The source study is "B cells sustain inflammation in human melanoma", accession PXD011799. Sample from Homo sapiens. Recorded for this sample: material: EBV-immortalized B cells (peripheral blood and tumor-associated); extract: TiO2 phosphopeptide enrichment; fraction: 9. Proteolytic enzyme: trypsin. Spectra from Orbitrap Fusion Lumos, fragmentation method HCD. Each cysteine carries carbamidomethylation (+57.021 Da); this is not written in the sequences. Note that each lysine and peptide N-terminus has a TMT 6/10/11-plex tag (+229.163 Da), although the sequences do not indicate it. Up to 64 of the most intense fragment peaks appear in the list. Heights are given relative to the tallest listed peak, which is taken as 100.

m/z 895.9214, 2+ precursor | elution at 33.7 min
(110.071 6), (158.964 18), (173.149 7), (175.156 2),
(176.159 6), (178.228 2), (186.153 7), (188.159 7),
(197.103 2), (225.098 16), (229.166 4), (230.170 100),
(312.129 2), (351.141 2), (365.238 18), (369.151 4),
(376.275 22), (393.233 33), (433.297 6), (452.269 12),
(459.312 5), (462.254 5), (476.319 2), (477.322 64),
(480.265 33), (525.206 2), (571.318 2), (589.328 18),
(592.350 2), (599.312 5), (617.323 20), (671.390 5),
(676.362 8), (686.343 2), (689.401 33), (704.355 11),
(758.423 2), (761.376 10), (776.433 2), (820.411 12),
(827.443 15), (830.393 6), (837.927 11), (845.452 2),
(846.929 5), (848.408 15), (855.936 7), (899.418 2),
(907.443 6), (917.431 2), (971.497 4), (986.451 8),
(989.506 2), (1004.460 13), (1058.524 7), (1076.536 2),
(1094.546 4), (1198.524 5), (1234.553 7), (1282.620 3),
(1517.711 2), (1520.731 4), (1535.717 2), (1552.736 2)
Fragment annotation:
376.275	y1 +K
477.322	y2 +T
592.350	y3 +D
689.401	y4 +P
393.233	b1 +Y
480.265	b2 +S
617.323	b3 +H
704.355	b4 +S
761.376	b5 +G
848.408	b6 +S
459.312	y2-H2O
671.390	y4-H2O
758.423	y5-H3PO4
845.452	y6-H3PO4
989.506	y8-H3PO4
1076.536	y9-H3PO4
462.254	b2-H2O
599.312	b3-H2O
686.343	b4-H2O
830.393	b6-H2O
917.431	b7-H2O
1004.460	b8-H3PO4
365.238	a1
452.269	a2
589.328	a3
676.362	a4
820.411	a6
846.929	precursor-H3PO4^2
197.103	int(SH-CO)
225.098	int(SH)
312.129	int(SHS)
369.151	int(SHSG)
110.071	imm H
230.170	tag ion
Likeliest peptide: YSHSGSSS(ph)PDTK
P(correct): 0.60
Lower-ranked matches: YSHSGSS(ph)SPDTK (confidence 0.35)
Positional isomers that this scan does not fully resolve.
From protein: Serine/arginine repetitive matrix protein 2 (SRRM2, Q9UQ35); Position in protein: 967-978; Taxon: Homo sapiens; Precursor neutral mass: 1789.828 Da